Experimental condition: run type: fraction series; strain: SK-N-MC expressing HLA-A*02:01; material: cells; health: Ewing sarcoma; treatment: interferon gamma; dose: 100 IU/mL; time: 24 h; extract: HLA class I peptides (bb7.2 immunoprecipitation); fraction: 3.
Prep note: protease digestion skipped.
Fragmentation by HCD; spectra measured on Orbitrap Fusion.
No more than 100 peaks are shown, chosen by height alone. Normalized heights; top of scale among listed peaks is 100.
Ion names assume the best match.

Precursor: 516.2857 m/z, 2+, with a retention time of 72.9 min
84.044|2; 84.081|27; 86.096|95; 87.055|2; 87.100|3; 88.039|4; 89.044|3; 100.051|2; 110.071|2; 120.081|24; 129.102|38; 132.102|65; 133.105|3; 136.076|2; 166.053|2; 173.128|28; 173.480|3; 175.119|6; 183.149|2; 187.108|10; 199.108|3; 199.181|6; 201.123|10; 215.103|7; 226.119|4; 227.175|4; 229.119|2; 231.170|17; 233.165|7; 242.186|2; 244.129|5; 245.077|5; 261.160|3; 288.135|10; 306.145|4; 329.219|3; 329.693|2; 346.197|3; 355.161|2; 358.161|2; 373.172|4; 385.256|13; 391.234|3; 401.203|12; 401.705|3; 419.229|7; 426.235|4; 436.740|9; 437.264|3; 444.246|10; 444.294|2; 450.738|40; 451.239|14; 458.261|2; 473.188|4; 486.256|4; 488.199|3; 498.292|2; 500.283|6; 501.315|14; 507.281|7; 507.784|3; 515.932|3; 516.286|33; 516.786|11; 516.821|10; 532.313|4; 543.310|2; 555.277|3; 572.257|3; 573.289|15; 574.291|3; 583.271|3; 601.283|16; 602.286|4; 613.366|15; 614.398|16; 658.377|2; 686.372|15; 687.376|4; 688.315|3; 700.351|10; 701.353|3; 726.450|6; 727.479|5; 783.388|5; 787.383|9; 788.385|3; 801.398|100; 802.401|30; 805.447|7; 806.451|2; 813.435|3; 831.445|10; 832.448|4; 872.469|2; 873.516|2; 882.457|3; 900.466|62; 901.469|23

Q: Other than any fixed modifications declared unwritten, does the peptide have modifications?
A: No, nothing to report.

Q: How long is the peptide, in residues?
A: A total of 9 residues.

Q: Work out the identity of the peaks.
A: imm. E-H2O 84.044 | imm. K-NH3 84.081 | imm. L/I 86.096 | imm. L/I M+1 87.100 | imm. D 88.039 | y(1) 132.102 | y(1) M+1 133.105 | a(2) 173.128 | internal DV-CO 187.108 | b(2) 201.123 | internal DV 215.103 | internal ID 229.119 | y(2) 231.170 | internal LK 242.186 | internal KD 244.129 | internal DE 245.077 | b(3) 329.219 | y(3) 346.197 | internal KDE-H2O 355.161 | internal DEI 358.161 | internal KDE 373.172 | b(7)(2+) 401.203 | b(7)(2+) M+1 401.705 | b(4)-H2O 426.235 | b(4) 444.246 | b(8)(2+) 450.738 | b(8)(2+) M+1 451.239 | internal DEID 473.188 | internal LKDE 486.256 | precursor-H2O(2+) 507.281 | precursor-H2O(2+) M+1 507.784 | precursor(2+) 516.286 | precursor(2+) M+1 516.786 | b(5)-H2O 555.277 | b(5) 573.289 | b(5) M+1 574.291 | a(6) 658.377 | b(6) 686.372 | b(6) M+1 687.376 | b(7)-H2O 783.388 | b(7) 801.398 | b(7) M+1 802.401 | y(7)-H2O 813.435 | y(7) 831.445 | y(7) M+1 832.448 | a(8) 872.469 | b(8)-H2O 882.457 | b(8) 900.466 | b(8) M+1 901.469

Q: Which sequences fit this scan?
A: SLKDEIDVL (confident)

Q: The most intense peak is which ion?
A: m/z 801.398 corresponds to b(7), i.e. the first 7 residues (SLKDEID), charge 1+.

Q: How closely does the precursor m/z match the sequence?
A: Referenced to the computed m/z of 516.2846, the error is +2.1 ppm.

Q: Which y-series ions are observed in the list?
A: y1, y2, y3 and y7.